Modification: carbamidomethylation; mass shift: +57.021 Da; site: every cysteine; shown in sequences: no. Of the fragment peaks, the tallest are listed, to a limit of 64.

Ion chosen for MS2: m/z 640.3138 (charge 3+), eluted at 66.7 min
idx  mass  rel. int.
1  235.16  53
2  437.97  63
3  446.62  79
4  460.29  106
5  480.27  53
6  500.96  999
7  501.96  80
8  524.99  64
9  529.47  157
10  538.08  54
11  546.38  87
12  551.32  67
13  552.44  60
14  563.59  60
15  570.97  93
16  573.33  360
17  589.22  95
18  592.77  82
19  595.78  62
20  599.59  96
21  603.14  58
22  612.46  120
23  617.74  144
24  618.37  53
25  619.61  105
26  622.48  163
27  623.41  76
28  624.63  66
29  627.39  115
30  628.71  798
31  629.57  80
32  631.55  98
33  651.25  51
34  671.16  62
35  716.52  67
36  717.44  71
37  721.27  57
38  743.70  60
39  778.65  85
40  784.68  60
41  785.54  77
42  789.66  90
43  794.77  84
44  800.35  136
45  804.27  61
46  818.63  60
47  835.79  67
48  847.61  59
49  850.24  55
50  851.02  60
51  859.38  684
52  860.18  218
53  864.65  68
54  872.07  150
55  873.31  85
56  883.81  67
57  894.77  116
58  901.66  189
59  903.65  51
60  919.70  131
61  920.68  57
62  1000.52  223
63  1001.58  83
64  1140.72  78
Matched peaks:
480.27: y4
627.39: y5 +F
1000.52: y8 +PEF
500.96: y8++
551.32: y9++ +T
794.77: y14++
818.63: b8
919.70: b9 +T
573.33: b11++ +PE
570.97: y10-H2O++
460.29: b4 or b9++
859.38: y15-H2O++ or y15-NH3++
920.68: b9 M+1
1001.58: y8 M+1
Proposed peptide: IAFQTSLGTPEFFDMSK [fairly confident]
Mods: none | Share of listed intensity explained: 38% | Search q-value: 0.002 | Protein match: Uncharacterized protein (Tb09.211.2430, Q38DR3) | Protein positions: 235-251 | Protein's organism: Trypanosoma brucei | Order taken from the database: I1-F3, Q4-G8, P10-E11, D14-K17

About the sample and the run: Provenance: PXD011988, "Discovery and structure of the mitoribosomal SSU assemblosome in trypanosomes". The biological source of the sample is Trypanosoma brucei brucei TREU927. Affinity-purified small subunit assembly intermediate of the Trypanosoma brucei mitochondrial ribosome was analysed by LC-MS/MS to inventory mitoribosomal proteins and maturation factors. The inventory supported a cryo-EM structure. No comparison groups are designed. The sample: strain: TREU927; material: affinity-purified mitoribosomal small subunit assembly intermediate. Protease for the digest: trypsin. The data come from LTQ Orbitrap Elite. Fragments were measured at unit resolution, so match them within 0.5 m/z.